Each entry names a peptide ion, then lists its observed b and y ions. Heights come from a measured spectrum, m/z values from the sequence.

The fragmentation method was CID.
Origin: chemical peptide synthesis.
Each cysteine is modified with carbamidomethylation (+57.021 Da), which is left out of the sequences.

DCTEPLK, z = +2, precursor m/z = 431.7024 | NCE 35
147.1128 | 8 y1
260.1969 | 3 y2
276.0649 | 40 b2
357.2496 | 33 y3
374.1889 | 12 y6 2+
377.1125 | 98 b3
486.2922 | 16 y4
506.1552 | 7 b4
587.3399 | 100 y5
603.2079 | 3 b5
716.2920 | 9 b6
747.3705 | 2 y6

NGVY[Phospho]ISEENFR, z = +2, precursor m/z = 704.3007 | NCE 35
271.1401 | 17 b3
322.1874 | 4 y2
391.1774 | 2 y6 2+
436.2303 | 20 y3
514.1697 | 23 b4
565.2729 | 19 y4
569.2343 | 4 y8 2+
618.7684 | 20 y9 2+
627.2538 | 22 b5
647.2792 | 14 y10 2+
694.3155 | 52 y5
714.2858 | 1 b6
781.3475 | 63 y6
843.3284 | 5 b7
894.4316 | 49 y7
972.3710 | 5 b8
1086.4139 | 3 b9
1137.4612 | 100 y8
1233.4824 | 4 b10
1236.5297 | 3 y9

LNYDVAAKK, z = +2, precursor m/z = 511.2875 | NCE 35
147.1128 | 3 y1
228.1343 | 41 b2
275.2078 | 5 y2
346.2449 | 11 y3
391.1976 | 9 b3
397.7240 | 11 y7 2+
417.2820 | 19 y4
438.2347 | 1 b8 2+
454.7455 | 58 y8 2+
516.3504 | 20 y5
605.2930 | 5 b5
631.3774 | 43 y6
676.3301 | 3 b6
747.3672 | 6 b7
794.4407 | 100 y7
875.4622 | 13 b8
908.4836 | 14 y8

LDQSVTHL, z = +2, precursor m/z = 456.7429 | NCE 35
132.1019 | 2 y1
229.1183 | 58 b2
235.1421 | 1 y4 2+
269.1608 | 22 y2
342.6874 | 74 y6 2+
357.1768 | 33 b3
370.2085 | 65 y3
391.1956 | 30 b7 2+
400.2009 | 15 y7 2+
444.2089 | 15 b4
469.2769 | 35 y4
543.2773 | 18 b5
556.3090 | 100 y5
644.3250 | 4 b6
684.3675 | 99 y6
781.3839 | 12 b7
799.3945 | 30 y7

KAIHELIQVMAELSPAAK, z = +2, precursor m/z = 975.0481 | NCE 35
313.2234 | 5 b3
386.2398 | 59 y4
450.2823 | 14 b4
459.2417 | 2 y9 2+
473.2718 | 38 y5
508.7759 | 5 y10 2+
516.8137 | 7 b9 2+
572.8052 | 2 y11 2+
579.3250 | 18 b5
582.3339 | 4 b10 2+
586.3559 | 29 y6
617.8525 | 2 b11 2+
629.3472 | 7 y12 2+
682.3738 | 11 b12 2+
685.8892 | 4 y13 2+
692.4090 | 39 b6
715.3985 | 32 y7
738.9158 | 4 b13 2+
750.4105 | 7 y14 2+
782.4318 | 14 b14 2+
786.4356 | 48 y8
805.4930 | 75 b7
818.9400 | 29 y15 2+
830.9582 | 5 b15 2+
866.4767 | 29 b16 2+
875.4820 | 16 y16 2+
901.9953 | 61 b17 2+
911.0005 | 71 y17 2+
917.4761 | 84 y9
933.5516 | 52 b8
1016.5445 | 50 y10
1032.6200 | 61 b9
1144.6030 | 100 y11
1163.6605 | 36 b10
1234.6976 | 30 b11
1257.6871 | 77 y12
1363.7402 | 39 b12
1370.7712 | 59 y13
1476.8243 | 59 b13
1499.8138 | 38 y14
1563.8563 | 62 b14
1636.8727 | 20 y15
1731.9462 | 2 b16
1802.9833 | 5 b17
1820.9939 | 4 y17

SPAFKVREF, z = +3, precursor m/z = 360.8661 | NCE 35
166.0863 | 4 y1
185.0921 | 11 b2
256.1292 | 4 b3
275.6528 | 5 y4 2+
339.7003 | 5 y5 2+
413.2345 | 11 y6 2+
448.7531 | 98 y7 2+
451.2299 | 4 y3
458.2560 | 5 b8 2+
497.2794 | 100 y8 2+
550.2984 | 5 y4

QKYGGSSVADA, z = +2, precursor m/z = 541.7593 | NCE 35
205.0819 | 18 y2
257.1608 | 2 b2
276.1190 | 10 y3
375.1874 | 10 y4
404.2034 | 8 b8 2+
420.2242 | 8 b3
439.7220 | 8 b9 2+
462.2195 | 5 y5
477.2456 | 10 b4
497.2354 | 73 b10 2+
534.2671 | 100 b5
606.2729 | 5 y7
621.2991 | 8 b6
663.2944 | 5 y8
708.3311 | 2 b7
807.3995 | 15 b8
826.3577 | 30 y9
878.4366 | 10 b9
954.4527 | 20 y10

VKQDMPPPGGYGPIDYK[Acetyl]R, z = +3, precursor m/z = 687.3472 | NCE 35
228.1707 | 2 b2
312.1610 | 1 y4 2+
345.2245 | 2 y2
356.2292 | 1 b3
398.7047 | 2 b7 2+
417.2294 | 17 y6 2+
445.7402 | 15 y7 2+
447.2311 | 2 b8 2+
471.2562 | 2 b4
504.2526 | 3 b10 2+
508.2878 | 9 y3
527.2719 | 5 y8 2+
555.7825 | 3 y9 2+
584.2933 | 4 y10 2+
585.7842 | 9 b11 2+
602.2966 | 31 b5
614.2950 | 9 b12 2+
623.3148 | 20 y4
632.8196 | 12 y11 2+
662.8214 | 4 b13 2+
681.3461 | 12 y12 2+
699.3494 | 5 b6
719.3634 | 4 b14 2+
729.8724 | 100 y13 2+
736.3988 | 6 y5
776.8768 | 3 b15 2+
795.3927 | 4 y14 2+
796.4022 | 3 b7
833.4516 | 21 y6
852.9061 | 3 y15 2+
858.4085 | 1 b16 2+
890.4730 | 18 y7
893.4550 | 1 b8
916.9354 | 6 y16 2+
943.4613 | 2 b17 2+
950.4764 | 2 b9
980.9829 | 2 y17 2+
1007.4979 | 4 b10
1053.5364 | 2 y8
1110.5579 | 1 y9
1167.5793 | 3 y10
1170.5612 | 10 b11
1227.5826 | 10 b12
1264.6321 | 2 y11

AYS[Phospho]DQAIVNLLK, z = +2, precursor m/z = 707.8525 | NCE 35
235.1077 | 3 b2
260.1969 | 7 y2
350.2418 | 2 y6 2+
373.2809 | 8 y3
385.7604 | 1 y7 2+
402.1061 | 6 b3
449.7896 | 1 y8 2+
487.3239 | 56 y4
507.3031 | 4 y9 2+
517.1330 | 8 b4
586.3923 | 76 y5
645.1916 | 18 b5
672.3340 | 15 y11 2+
699.4763 | 100 y6
716.2287 | 4 b6
770.5134 | 31 y7
829.3128 | 14 b7
898.5720 | 14 y8
928.3812 | 11 b8
1013.5990 | 8 y9
1042.4241 | 5 b9
1155.5082 | 6 b10
1180.5973 | 12 y10
1268.5923 | 8 b11

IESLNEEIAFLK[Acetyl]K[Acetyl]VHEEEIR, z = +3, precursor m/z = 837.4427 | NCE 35
243.1339 | 2 b2
288.2030 | 1 y2
330.1660 | 1 b3
541.2855 | 2 y8 2+
557.2930 | 1 b5
626.3383 | 4 y9 2+
675.3308 | 1 y5
682.8802 | 2 y10 2+
686.3356 | 2 b6
756.4145 | 12 y11 2+
791.9330 | 17 y12 2+
812.3897 | 2 y6
815.3781 | 1 b7
848.4750 | 8 y13 2+
849.9693 | 1 b14 2+
911.4581 | 2 y7
912.9963 | 19 y14 2+
977.5176 | 14 y15 2+
1034.5391 | 32 y16 2+
1091.0812 | 10 y17 2+
1134.5972 | 100 y18 2+
1199.1184 | 9 y19 2+

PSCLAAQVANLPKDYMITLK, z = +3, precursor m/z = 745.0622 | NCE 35
260.1969 | 2 y2
345.1227 | 18 b3
361.2445 | 4 y3
384.7198 | 2 y6 2+
442.2333 | 1 y7 2+
458.2068 | 9 b4
474.3286 | 2 y4
506.2808 | 1 y8 2+
529.2439 | 12 b5
554.8072 | 12 y9 2+
600.2810 | 11 b6
605.3691 | 5 y5
611.3492 | 11 y10 2+
668.3707 | 14 y11 2+
703.8892 | 12 y12 2+
728.3396 | 11 b7
733.3770 | 14 b14 2+
753.4235 | 16 y13 2+
768.4324 | 3 y6
817.4528 | 20 y14 2+
827.4080 | 8 b8
852.9713 | 65 y15 2+
880.4290 | 5 b16 2+
883.4594 | 6 y7
888.4899 | 100 y16 2+
898.4451 | 5 b9
936.9709 | 2 b17 2+
945.0319 | 67 y17 2+
987.4948 | 3 b18 2+
1011.5543 | 3 y8
1012.4880 | 5 b10
1025.0472 | 80 y18 2+
1068.5632 | 54 y19 2+
1108.6071 | 27 y9
1125.5721 | 5 b11
1335.7341 | 3 y11
1406.7712 | 2 y12
1505.8396 | 2 y13

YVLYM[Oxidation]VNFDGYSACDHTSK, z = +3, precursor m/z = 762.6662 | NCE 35
263.1390 | 8 b2
376.2231 | 3 b3
539.2864 | 1 b4
563.2351 | 2 y10 2+
587.2784 | 1 y5
620.7486 | 2 y11 2+
686.3218 | 2 b5
694.2828 | 3 y12 2+
747.3090 | 3 y6
751.3043 | 9 y13 2+
785.3902 | 2 b6
800.8384 | 7 y14 2+
818.3461 | 1 y7
874.3561 | 27 y15 2+
899.4332 | 2 b7
905.3782 | 2 y8
955.8878 | 50 y16 2+
1012.4299 | 100 y17 2+
1061.9641 | 3 y18 2+
1125.4629 | 3 y10